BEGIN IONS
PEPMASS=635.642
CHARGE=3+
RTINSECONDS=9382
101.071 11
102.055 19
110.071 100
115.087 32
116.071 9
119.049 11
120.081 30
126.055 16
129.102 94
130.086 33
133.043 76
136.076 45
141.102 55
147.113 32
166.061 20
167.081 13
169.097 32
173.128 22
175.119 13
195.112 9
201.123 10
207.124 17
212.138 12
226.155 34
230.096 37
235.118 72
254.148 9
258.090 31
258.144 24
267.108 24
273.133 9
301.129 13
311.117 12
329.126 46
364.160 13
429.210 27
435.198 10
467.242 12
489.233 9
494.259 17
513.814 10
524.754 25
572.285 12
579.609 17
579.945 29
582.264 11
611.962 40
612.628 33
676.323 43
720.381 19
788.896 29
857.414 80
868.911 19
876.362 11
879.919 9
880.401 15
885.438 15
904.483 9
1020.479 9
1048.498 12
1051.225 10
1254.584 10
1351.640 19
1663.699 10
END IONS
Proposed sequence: APC(+57.02)PKPPHYPHEAFEK (0.99)
Elemental formula: C88H125N23O23S | Calculated monoisotopic mass: 1903.9039 Da | Backbone bonds with an ion: 9 of 15 | Source protein: Uncharacterized protein (Bm137, A0A4E9FE40) | Residues: 94-109 | Protein's organism: Brugia malayi | Order not fixed by the main ion series: P4-K5, P7-H8, P10-E12, A13-E15
Marked peaks:
110.071,imm. H
129.102,y1-H2O
857.414,y7
133.043,imm. C(cam)
235.118,internal-PH
141.102,a2
329.126,b3
136.076,imm. Y
676.323,y11^2
611.962,y15^3
230.096,internal-PC(+57.02)-CO
226.155,internal-PK
130.086,y1-NH3
169.097,b2
147.113,y1
258.090,internal-PC(+57.02)
120.081,imm. F
579.945,y14^3 M+1
788.896,y13^2
429.210,y7^2
524.754,b9^2
258.144,y2-H2O
267.108,internal-HE
102.055,imm. E
1351.640,y11
720.381,internal-PKPPHY
868.911,y14^2
207.124,internal-PH-CO
494.259,y4
579.609,y14^3
885.438,b8
301.129,a3
364.160,internal-PHE
311.117,b3-H2O
1048.498,b9
582.264,internal-PHEAF
1254.584,y10
435.198,internal-PHEA
195.112,internal-PP
1020.479,y8

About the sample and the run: The sample comes from Brugia malayi. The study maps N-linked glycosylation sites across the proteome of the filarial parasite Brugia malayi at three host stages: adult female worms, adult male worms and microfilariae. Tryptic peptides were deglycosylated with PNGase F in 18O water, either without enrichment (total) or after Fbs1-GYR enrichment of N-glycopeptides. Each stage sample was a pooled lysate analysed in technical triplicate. Sample conditions: material: whole worms; time: adult male; treatment: PNGase F deglycosylation in 18O water; extract: total tryptic peptides (no enrichment). Digest: trypsin. Note that the instrument was Q Exactive.